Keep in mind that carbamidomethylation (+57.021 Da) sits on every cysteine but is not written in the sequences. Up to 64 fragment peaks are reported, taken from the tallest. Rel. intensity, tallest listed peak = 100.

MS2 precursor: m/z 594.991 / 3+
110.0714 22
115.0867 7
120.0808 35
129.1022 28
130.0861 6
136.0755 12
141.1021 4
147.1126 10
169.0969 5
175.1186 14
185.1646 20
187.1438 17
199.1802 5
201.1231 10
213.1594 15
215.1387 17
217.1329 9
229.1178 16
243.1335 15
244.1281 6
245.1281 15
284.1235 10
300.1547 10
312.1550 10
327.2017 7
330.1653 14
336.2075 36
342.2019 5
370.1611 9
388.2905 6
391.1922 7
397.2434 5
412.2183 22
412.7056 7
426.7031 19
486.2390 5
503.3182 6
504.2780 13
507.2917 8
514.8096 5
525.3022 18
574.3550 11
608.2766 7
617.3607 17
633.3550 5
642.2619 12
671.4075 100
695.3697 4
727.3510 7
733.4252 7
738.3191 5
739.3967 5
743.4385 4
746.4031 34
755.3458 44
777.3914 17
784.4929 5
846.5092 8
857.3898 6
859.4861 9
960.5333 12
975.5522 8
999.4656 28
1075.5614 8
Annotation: y1 at 147.11; y3 at 388.29; y4 at 503.32; y5 at 574.36; y6 at 671.41; y6 2+ at 336.21; y7 at 784.49; y9 2+ at 514.81; b6 at 642.26; b7 at 755.35; b8 2+ at 426.70; b9 at 999.47; y1-H2O at 129.10; y1-NH3 at 130.09; y6-H2O 2+ at 327.20; b7-NH3 at 738.32; a7 at 727.35; int PA-CO at 141.10; int PA at 169.10; int PF-CO at 217.13; int DK at 244.13; int PF at 245.13; int PAD at 284.12; int DAL at 300.15; int PADK at 412.22; int PADKL at 525.30; Imm-H at 110.07; Imm-F at 120.08
Assignment: FNGHDALPFIPADKLK 99%
Modified residues: none | Elemental formula: C84H127N21O22 | Monoisotopic mass: 1781.9465 Da | Matched intensity: 56% | Source protein: Histone-lysine N-methyltransferase NSD2 (NSD2, O96028) | Protein positions: 65-80

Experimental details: Source organism: Homo sapiens. The sample: method: strong cation exchange fractionation; extract: strong cation exchange peptide fraction; fraction: SCX fraction X. For digestion, trypsin was used. Peptide fragmentation: HCD.